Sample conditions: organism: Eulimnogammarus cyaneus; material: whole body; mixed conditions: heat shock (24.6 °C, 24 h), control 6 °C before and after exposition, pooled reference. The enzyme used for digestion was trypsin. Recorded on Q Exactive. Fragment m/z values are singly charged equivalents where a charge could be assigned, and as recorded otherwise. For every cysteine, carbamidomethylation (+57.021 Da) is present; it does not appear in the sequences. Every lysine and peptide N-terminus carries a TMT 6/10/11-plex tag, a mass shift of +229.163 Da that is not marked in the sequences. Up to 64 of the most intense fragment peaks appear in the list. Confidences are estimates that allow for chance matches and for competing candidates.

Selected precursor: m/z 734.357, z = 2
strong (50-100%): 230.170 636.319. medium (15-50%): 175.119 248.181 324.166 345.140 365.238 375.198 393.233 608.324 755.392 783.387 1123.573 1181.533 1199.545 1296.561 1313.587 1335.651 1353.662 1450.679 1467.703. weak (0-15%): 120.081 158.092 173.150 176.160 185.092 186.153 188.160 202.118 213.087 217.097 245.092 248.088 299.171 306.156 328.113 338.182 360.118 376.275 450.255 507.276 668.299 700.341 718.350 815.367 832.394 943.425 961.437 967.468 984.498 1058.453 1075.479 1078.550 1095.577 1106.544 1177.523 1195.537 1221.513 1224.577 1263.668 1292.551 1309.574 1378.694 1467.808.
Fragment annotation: 120.081: imm. F, 230.170: whole tag, 248.088: y(2), 328.113: y(3)-17, 345.140: y(3), 365.238: a(1), 393.233: b(1), 450.255: b(2), 507.276: b(3), 608.324: a(4), 636.319: b(4), 668.299: y(6)-17, 755.392: a(5), 783.387: b(5), 815.367: y(7)-17, 832.394: y(7), 943.425: y(8)-18, 961.437: y(8), 967.468: b(7), 1058.453: y(10)-17, 1075.479: y(10), 1095.577: a(8), 1106.544: b(8)-17, 1123.573: b(8), 1335.651: b(10), 1467.703: precursor
ID: YGGEFPSRPDN, probability 0.99
Modified residues: only the fixed ones
Molecular formula: C62[13C]4H95N16[15N]O21
Explained intensity: 50%
Neutral mass: 1466.699 Da
Order not fixed by the main ion series: P6-S7